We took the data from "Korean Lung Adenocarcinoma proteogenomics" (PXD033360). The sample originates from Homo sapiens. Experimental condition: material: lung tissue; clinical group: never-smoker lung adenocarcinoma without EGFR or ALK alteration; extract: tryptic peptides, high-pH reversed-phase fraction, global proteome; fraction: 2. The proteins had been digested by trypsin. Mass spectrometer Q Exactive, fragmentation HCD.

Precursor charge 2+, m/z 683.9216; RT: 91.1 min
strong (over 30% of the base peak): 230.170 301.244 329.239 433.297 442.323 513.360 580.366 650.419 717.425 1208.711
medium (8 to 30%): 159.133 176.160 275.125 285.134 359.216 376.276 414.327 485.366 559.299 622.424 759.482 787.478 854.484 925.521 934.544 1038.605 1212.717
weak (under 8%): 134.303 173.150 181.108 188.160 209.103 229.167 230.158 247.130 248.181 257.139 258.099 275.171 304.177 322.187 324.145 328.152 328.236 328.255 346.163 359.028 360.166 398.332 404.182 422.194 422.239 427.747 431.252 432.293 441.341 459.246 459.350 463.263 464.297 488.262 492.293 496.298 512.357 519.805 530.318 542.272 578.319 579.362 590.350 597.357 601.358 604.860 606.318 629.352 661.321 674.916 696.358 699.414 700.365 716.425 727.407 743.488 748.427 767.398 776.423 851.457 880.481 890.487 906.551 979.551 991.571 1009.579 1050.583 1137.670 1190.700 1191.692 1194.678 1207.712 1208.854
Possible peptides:
  (+229.16)-AHVLHFGK(+229.16) | medium, 70%
Interpreted peaks: 230.170 (whole tag) | 359.216 (y4²⁺) | 376.276 (y1) | 433.297 (y2) | 580.366 (y3) | 622.424 (a4) | 650.419 (b4) | 674.916 (parent-H2O²⁺) | 699.414 (y4-H2O) | 717.425 (y4) | 759.482 (a5) | 787.478 (b5) | 906.551 (a6) | 934.544 (b6) | 991.571 (b7)